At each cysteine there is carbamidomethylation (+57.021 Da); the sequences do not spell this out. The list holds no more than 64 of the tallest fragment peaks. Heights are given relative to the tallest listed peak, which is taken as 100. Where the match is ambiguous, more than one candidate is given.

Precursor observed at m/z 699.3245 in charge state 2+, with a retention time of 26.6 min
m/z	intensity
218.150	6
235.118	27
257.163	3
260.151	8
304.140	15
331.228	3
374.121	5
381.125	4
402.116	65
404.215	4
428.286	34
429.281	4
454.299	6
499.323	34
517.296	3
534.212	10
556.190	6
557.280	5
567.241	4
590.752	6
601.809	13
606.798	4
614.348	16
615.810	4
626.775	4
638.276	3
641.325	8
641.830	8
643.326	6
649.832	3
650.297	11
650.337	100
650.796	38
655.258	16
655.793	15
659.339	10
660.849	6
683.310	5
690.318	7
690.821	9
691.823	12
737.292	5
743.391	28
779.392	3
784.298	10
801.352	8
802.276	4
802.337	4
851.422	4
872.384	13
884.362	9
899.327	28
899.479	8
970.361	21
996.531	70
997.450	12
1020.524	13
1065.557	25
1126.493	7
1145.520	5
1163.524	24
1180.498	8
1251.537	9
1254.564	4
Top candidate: PHS[Phospho]PGVEDAPIAK
Reliability: 99%
Precursor mass error: -3.1 ppm
Share of listed intensity explained: 76%
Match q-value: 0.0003
Matched peaks:
m/z 218.150: y2+
m/z 235.118: b2+
m/z 304.140: b3-H3PO4+
m/z 374.121: a3+
m/z 402.116: b3+
m/z 428.286: y4+
m/z 499.323: y5+
m/z 534.212: b10++
m/z 556.190: b5+
m/z 557.280: b6-H3PO4+
m/z 590.752: b11++
m/z 601.809: y12-H3PO4++
m/z 614.348: y6+
m/z 650.337: parent-H3PO4++
m/z 650.796: y12++
m/z 655.258: b6+
m/z 690.318: parent-H2O++
m/z 690.821: parent-H2O++ M+1
m/z 743.391: y7+
m/z 784.298: b7+
m/z 801.352: b8-H3PO4+
m/z 872.384: b9-H3PO4+
m/z 899.327: b8+
m/z 899.479: y9+
m/z 970.361: b9+
m/z 996.531: y10+
m/z 1065.557: y11-H3PO4+
m/z 1145.520: y11-H2O+
m/z 1163.524: y11+
m/z 1180.498: b11+
m/z 1251.537: b12+

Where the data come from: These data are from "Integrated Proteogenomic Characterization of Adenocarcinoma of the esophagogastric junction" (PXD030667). Sample species: Homo sapiens. Digestion of the proteins employed trypsin. Measurements were performed with autoflex as the instrument.